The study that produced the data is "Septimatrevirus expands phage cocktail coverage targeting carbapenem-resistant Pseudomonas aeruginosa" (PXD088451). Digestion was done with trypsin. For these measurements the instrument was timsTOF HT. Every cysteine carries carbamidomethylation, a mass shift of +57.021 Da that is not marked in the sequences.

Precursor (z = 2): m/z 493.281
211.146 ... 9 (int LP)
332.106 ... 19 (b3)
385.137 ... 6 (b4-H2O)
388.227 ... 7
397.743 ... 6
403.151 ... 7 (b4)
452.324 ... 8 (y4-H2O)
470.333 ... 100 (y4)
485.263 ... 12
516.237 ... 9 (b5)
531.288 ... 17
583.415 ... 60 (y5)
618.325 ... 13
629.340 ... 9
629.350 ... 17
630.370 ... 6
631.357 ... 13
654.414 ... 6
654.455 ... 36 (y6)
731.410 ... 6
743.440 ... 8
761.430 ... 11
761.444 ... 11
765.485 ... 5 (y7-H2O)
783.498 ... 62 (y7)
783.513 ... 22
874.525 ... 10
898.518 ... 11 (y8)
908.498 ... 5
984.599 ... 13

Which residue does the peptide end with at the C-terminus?
Residue: lysine (K).

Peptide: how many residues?
Its length is 9 residues.

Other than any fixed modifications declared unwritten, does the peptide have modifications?
No, none.

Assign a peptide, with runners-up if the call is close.
SDEALPLLK, probability 0.99

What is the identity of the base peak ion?
The peak at m/z 470.333 is the ion y4, which here means the last 4 residues (PLLK), charge 1+.

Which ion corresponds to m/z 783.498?
The peak at m/z 783.498 is assigned to y7, which represents the last 7 residues (EALPLLK), charge 1+.